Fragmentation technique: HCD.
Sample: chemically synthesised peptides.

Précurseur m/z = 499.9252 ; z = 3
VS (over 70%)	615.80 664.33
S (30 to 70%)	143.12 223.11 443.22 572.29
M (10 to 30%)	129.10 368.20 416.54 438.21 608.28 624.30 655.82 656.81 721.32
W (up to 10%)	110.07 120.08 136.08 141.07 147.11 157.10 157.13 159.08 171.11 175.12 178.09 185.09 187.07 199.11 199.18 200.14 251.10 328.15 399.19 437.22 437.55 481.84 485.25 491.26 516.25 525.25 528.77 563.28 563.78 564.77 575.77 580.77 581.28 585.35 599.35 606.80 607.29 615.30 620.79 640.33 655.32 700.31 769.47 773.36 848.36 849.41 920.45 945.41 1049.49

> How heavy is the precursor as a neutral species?
It is 1496.754 Da, since (m/z − 1.00728) × 3 gives that value.

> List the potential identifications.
{"GLPSSSHLREC(+57.02)VR": "99%"}

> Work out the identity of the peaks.
mz,ion
110.07,imm(H)
143.12,a2
157.10,internal PS-CO
171.11,b2
175.12,y1
185.09,internal PS
443.22,y11^3
485.25,y7^2
528.77,y8^2
563.28,y9-H2O^2
563.78,y9-NH3^2
572.29,y9^2
606.80,y10-H2O^2
607.29,y10-NH3^2
615.80,y10^2
655.32,y11-H2O^2
655.82,y11-NH3^2
664.33,y11^2